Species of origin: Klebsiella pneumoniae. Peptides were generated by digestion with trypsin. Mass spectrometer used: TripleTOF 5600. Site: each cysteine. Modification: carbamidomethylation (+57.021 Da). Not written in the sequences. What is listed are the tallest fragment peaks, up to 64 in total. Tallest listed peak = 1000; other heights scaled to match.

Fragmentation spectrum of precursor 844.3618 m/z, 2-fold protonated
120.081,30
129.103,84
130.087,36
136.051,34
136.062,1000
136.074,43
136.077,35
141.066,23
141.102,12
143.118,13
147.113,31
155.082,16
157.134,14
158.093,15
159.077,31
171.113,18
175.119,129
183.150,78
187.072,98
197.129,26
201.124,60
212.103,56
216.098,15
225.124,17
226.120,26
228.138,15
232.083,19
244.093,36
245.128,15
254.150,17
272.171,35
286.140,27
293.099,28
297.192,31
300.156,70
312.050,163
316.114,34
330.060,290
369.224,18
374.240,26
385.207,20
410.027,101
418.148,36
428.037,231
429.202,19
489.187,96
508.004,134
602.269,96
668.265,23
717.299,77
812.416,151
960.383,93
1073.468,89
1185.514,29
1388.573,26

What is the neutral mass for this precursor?
Mass (neutral) 1686.709 Da, computed as (m/z − 1.00728) × 2.

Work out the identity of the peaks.
  175.12 y1
  418.15 y2
  489.19 y3
  602.27 y4
  717.30 y5
  960.38 y7
  1073.47 y8
  1388.57 y11
  187.07 b2
  300.16 b3
  158.09 y1-NH3
  159.08 a2
  316.11 int(GEE)
  429.20 int(ELGE)
  136.08 Y immonium

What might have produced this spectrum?
GELGEELNEDIAY(ph)R
Estimated probability: 99%

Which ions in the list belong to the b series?
b2 and b3.